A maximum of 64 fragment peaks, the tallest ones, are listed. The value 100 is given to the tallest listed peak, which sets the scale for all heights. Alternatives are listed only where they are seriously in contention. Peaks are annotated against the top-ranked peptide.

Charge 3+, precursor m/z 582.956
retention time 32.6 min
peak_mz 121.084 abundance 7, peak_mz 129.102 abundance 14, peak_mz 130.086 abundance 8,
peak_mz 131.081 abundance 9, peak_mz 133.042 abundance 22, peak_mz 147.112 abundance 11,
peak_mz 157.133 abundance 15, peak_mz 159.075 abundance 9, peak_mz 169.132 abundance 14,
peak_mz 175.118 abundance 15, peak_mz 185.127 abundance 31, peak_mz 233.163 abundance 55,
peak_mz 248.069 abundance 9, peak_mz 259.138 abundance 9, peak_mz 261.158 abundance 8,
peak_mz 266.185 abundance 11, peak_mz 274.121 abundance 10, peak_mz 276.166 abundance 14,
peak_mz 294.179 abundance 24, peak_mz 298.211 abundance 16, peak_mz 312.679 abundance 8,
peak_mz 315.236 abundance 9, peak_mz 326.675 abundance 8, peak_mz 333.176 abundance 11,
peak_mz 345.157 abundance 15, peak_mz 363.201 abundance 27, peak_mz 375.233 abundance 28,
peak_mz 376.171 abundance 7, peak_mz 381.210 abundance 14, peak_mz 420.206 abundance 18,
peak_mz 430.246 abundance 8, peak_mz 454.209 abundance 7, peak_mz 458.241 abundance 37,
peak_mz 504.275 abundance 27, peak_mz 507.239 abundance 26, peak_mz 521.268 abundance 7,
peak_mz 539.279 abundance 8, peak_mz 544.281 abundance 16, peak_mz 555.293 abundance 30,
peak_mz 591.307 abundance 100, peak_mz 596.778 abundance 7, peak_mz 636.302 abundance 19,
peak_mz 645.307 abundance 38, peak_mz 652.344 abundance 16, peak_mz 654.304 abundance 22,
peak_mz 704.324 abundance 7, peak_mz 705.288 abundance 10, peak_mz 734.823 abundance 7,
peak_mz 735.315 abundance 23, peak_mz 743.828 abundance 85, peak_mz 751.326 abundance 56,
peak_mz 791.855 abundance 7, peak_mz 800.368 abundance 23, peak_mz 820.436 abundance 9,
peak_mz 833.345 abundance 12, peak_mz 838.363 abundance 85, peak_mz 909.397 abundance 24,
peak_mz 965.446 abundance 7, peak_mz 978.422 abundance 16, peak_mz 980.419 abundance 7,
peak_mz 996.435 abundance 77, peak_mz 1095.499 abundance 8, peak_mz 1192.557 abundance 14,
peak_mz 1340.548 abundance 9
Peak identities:
175.118: y1 +R
276.166: y2 +T
375.233: y3 +V
504.275: y4 +E
591.307: y5 +S
376.171: y6^2 +C[Carbamidomethyl]
838.363: y7 +S
909.397: y8 +A
996.435: y9 +S
1095.499: y10 +V
1192.557: y11 +P
596.778: y11^2
645.307: y12^2 +P
185.127: b2 +LA
298.211: b3 +L
458.241: b4 +C[Carbamidomethyl]
555.293: b5 +P
652.344: b6 +P
259.138: y2-NH3
978.422: y9-H2O
636.302: y12-H2O^2
820.436: b8-H2O
157.133: a2
430.246: a4
131.081: int SA-CO
159.075: int SA
248.069: int SC[Carbamidomethyl]
274.121: int LC[Carbamidomethyl]
294.179: int PPV
345.157: int ALC[Carbamidomethyl]
381.210: int PPVS
454.209: int C[Carbamidomethyl]PPV
539.279: int PPVSAS
133.042: immonium C(cam)
What it could be:
1. LALC[Carbamidomethyl]PPVSASC[Carbamidomethyl]SEVTR, probability 0.99
Formula: C72H123N21O25S2
Calculated mass: 1745.8440 Da
Intensity explained: 59%
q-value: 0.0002
Protein match: Insulin-like growth factor-binding protein 1 (IGFBP1, P08833)
Protein's organism: Homo sapiens
Measured neutral mass: 1745.846 Da
Order not shown by the fragments: L1-A2
Likely co-fragmented peptide: FLGDRDFNQFSSGEK, 3+, precursor 582.94. Ions: y1 147.112, b2 261.158, y3 333.176, y4 420.206, y5 507.239, y6 654.304, b8 965.446

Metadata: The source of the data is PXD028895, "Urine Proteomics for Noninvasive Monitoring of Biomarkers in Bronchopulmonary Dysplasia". Source species: Homo sapiens. Conditions of this sample: material: urine; time: within 72 hours of birth; extract: MStern Blotting tryptic digest. Protease used: trypsin. Fragment spectra were generated by HCD and measured on Q Exactive.